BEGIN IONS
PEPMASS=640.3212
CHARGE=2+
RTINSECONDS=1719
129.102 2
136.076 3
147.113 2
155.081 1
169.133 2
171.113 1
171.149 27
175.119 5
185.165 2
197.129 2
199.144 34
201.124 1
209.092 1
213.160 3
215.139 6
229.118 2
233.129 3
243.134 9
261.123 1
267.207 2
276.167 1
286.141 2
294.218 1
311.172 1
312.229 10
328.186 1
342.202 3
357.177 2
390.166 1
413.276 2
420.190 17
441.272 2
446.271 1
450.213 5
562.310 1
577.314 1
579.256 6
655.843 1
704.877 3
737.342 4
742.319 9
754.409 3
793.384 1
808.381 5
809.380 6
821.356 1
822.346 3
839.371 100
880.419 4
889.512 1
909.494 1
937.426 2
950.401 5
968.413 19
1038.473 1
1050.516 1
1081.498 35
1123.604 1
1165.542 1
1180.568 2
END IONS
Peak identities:
136.076 → imm(Y)
171.149 → a2
175.119 → y1
185.165 → int VL-CO
199.144 → b2
213.160 → int VL
215.139 → int LE-CO
233.129 → int PY-CO
243.134 → int LE
261.123 → int PY
276.167 → y2
294.218 → b3-H2O
312.229 → b3
342.202 → int VLE
390.166 → int EPY
413.276 → a4
420.190 → y6²⁺
441.272 → b4
450.213 → y3
579.256 → y4
742.319 → y5
821.356 → y6-H2O
822.346 → y6-NH3
839.371 → y6
950.401 → y7-H2O
968.413 → y7
1081.498 → y8
1180.568 → y9
Call: VVLEPYEC(+71.04)TR
ID confidence: high, 90%
Chemical formula: C56H90N14O18S
Calculated mass: 1278.6278 Da
Matched intensity: 84%
Cleavages seen: 9 of 9
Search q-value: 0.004
From protein: PKD domain containing protein (Fjoh_0603, A5FMD3)
Order not shown by the fragments: none

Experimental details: In terms of species, the sample is from Flavobacterium johnsoniae UW101. Conditions of this sample: strain: UW101; extract: SDS-PAGE gel bands, trypsin digest. Protease used: trypsin. These spectra were measured on Orbitrap Fusion Lumos.